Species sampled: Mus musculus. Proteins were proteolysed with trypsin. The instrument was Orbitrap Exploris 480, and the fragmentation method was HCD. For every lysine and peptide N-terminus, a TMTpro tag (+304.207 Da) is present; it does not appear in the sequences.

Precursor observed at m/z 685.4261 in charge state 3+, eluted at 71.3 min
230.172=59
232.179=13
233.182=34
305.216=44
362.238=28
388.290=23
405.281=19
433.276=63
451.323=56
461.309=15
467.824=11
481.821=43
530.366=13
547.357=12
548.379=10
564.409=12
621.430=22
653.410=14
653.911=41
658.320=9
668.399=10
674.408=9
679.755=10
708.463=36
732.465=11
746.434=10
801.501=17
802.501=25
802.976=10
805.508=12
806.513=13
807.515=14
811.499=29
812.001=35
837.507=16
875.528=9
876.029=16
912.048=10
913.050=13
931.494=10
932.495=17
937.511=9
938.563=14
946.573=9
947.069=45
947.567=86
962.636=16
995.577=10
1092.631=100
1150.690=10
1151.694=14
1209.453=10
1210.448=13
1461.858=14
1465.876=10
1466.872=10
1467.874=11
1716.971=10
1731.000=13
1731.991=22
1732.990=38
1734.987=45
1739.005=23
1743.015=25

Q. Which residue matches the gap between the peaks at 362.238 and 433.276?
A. The observed gap, 71.038, agrees with the residue mass of alanine (A), 71.037.

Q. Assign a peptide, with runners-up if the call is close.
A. GAPKPGTESGLK
Match probability: 99%

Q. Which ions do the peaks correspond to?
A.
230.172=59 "n/a"
232.179=13 "n/a"
233.182=34 "n/a"
305.216=44 "tag ion"
362.238=28 "b1"
388.290=23 "n/a"
405.281=19 "a2"
433.276=63 "b2"
451.323=56 "y1"
461.309=15 "n/a"
467.824=11 "n/a"
481.821=43 "b4++"
530.366=13 "n/a"
547.357=12 "n/a"
548.379=10 "n/a"
564.409=12 "y2"
621.430=22 "y3"
653.410=14 "n/a"
653.911=41 "n/a"
658.320=9 "n/a"
668.399=10 "n/a"
674.408=9 "n/a"
679.755=10 "precursor-NH3+++"
708.463=36 "y4"
732.465=11 "n/a"
746.434=10 "n/a"
801.501=17 "n/a"
802.501=25 "n/a"
802.976=10 "n/a"
805.508=12 "n/a"
806.513=13 "n/a"
807.515=14 "n/a"
811.499=29 "y10++"
812.001=35 "y10++ iso1"
837.507=16 "y5"
875.528=9 "n/a"
876.029=16 "n/a"
912.048=10 "n/a"
913.050=13 "n/a"
931.494=10 "n/a"
932.495=17 "n/a"
937.511=9 "n/a"
938.563=14 "y6"
946.573=9 "n/a"
947.069=45 "n/a"
947.567=86 "n/a"
962.636=16 "b4"
995.577=10 "y7"
1092.631=100 "y8"
1150.690=10 "n/a"
1151.694=14 "n/a"
1209.453=10 "n/a"
1210.448=13 "n/a"
1461.858=14 "n/a"
1465.876=10 "n/a"
1466.872=10 "n/a"
1467.874=11 "n/a"
1716.971=10 "n/a"
1731.000=13 "n/a"
1731.991=22 "n/a"
1732.990=38 "n/a"
1734.987=45 "n/a"
1739.005=23 "n/a"
1743.015=25 "n/a"

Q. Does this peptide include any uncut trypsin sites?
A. None.

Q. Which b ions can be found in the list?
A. b1, b2 and b4.

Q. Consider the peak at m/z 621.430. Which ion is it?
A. The peak at m/z 621.430 belongs to y3, i.e. the last 3 residues (GLK), charge 1+.

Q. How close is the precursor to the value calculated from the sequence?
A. Theory gives m/z 685.4191; the error is then +10.3 ppm.